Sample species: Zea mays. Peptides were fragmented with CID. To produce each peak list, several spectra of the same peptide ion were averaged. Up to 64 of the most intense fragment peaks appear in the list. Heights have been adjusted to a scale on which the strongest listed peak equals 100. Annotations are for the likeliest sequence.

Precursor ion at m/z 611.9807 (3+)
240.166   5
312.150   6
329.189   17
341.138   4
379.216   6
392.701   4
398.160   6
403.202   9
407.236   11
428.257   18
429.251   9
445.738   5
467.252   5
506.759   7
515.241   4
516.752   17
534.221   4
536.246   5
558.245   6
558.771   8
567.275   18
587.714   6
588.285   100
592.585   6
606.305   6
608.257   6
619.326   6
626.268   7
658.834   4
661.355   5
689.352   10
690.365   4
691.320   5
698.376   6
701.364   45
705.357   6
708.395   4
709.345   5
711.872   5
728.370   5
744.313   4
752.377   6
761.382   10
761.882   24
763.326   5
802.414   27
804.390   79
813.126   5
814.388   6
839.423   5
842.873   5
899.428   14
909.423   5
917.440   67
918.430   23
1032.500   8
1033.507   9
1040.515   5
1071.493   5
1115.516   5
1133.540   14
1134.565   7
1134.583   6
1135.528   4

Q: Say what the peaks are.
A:
329.19,y3
428.26,y4
588.29,y5
701.36,y6
802.41,y7
917.44,y8
407.24,b4
804.39,b9
1032.50,b11
516.75,b11²⁺
1133.54,b12
567.28,b12²⁺
392.70,y7-H2O²⁺
899.43,y8-H2O
506.76,y9-H2O²⁺
341.14,int. PGAD
918.43,y8 13C
1033.51,b11 13C

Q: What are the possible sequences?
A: LGVHGPGADIDTLC[Carbamidomethyl]VGPR (almost certain, 99%)